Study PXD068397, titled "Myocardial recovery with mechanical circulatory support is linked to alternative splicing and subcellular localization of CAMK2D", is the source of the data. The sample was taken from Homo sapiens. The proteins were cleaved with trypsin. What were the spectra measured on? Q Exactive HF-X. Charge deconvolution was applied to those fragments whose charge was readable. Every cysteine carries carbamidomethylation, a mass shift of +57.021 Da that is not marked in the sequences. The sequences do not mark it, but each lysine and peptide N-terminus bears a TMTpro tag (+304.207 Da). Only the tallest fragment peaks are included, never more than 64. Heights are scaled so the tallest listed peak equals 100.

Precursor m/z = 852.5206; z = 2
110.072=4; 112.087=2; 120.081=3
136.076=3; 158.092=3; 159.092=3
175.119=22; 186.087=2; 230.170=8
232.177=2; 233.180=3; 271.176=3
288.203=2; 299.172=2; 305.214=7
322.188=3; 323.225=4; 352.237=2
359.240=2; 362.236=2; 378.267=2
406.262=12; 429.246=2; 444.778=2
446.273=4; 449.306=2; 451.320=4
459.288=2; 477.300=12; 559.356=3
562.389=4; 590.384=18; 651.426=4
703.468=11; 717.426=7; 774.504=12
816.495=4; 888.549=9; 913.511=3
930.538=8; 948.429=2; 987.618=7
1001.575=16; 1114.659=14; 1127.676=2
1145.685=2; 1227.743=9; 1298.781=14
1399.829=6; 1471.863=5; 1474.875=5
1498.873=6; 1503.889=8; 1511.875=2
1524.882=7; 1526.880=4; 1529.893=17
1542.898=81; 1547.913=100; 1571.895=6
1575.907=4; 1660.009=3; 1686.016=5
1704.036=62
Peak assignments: 112.087 is imm. R-NH3, 158.092 is y_1-NH3, 175.119 is y_1, 271.176 is y_2-NH3, 288.203 is y_2, 299.172 is internal LAN, 305.214 is cleaved tag, 359.240 is y_3, 378.267 is a_1, 406.262 is b_1, 429.246 is y_4-NH3, 446.273 is y_4, 449.306 is a_2, 459.288 is b_2-H2O, 477.300 is b_2, 559.356 is y_5, 562.389 is a_3, 590.384 is b_3, 703.468 is b_4, 717.426 is y_7, 774.504 is b_5, 816.495 is y_8, 888.549 is b_6, 913.511 is y_9-NH3, 930.538 is y_9, 987.618 is b_7, 1001.575 is y_10, 1114.659 is y_11, 1127.676 is b_9-H2O, 1145.685 is b_9, 1227.743 is y_12, 1298.781 is y_13, 1704.036 is prec
Interpretation: TALLANVGTISAIR - 99%
Molecular formula: C69[13C]7H135N19[15N]2O22; Precursor mass error: +0.0 ppm; Matched intensity: 48%; Backbone bonds with an ion: 12 of 13; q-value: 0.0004; Observed mass: 1703.027 Da